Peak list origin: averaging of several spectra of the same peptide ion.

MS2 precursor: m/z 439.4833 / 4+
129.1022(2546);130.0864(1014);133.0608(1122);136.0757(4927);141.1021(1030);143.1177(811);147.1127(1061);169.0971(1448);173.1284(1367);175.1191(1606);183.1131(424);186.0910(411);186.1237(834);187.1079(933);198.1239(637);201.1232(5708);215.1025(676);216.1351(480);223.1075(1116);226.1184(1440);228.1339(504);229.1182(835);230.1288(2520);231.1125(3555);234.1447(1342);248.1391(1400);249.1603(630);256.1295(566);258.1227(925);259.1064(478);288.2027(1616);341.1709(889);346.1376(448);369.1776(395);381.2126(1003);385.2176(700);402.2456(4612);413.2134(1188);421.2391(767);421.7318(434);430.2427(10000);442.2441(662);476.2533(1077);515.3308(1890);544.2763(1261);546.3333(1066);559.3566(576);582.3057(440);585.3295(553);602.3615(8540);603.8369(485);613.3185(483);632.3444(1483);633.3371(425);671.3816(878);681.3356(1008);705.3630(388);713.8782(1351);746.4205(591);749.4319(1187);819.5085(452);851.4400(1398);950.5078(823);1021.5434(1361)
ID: VDLYGK[Carboxymethyl]AVGLHYFSK
Reliability: very high, 99%
Calculated mass: 1753.9039 Da; Intensity explained: 23%; Order not fixed by the main ion series: V1-D2, L3-K6, G9-L10
What each peak is:
129.1022(2546) y1-H2O;130.0864(1014) y1-NH3;133.0608(1122) ?;136.0757(4927) Imm-Y;141.1021(1030) ?;143.1177(811) ?;147.1127(1061) y1;169.0971(1448) ?;173.1284(1367) ?;175.1191(1606) ?;183.1131(424) ?;186.0910(411) ?;186.1237(834) ?;187.1079(933) a2;198.1239(637) ?;201.1232(5708) ?;215.1025(676) b2;216.1351(480) y2-H2O;223.1075(1116) ?;226.1184(1440) ?;228.1339(504) int AVG;229.1182(835) ?;230.1288(2520) ?;231.1125(3555) ?;234.1447(1342) y2;248.1391(1400) ?;249.1603(630) ?;256.1295(566) ?;258.1227(925) ?;259.1064(478) ?;288.2027(1616) ?;341.1709(889) y5++;346.1376(448) ?;369.1776(395) ?;381.2126(1003) y3;385.2176(700) ?;402.2456(4612) ?;413.2134(1188) ?;421.2391(767) ?;421.7318(434) ?;430.2427(10000) ?;442.2441(662) ?;476.2533(1077) ?;515.3308(1890) ?;544.2763(1261) y4;546.3333(1066) ?;559.3566(576) ?;582.3057(440) ?;585.3295(553) ?;602.3615(8540) ?;603.8369(485) ?;613.3185(483) ?;632.3444(1483) ?;633.3371(425) ?;671.3816(878) ?;681.3356(1008) y5;705.3630(388) y12-H2O++;713.8782(1351) ?;746.4205(591) ?;749.4319(1187) ?;819.5085(452) ?;851.4400(1398) y7;950.5078(823) y8;1021.5434(1361) y9

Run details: This one is from Escherichia coli. Precursors were fragmented using HCD.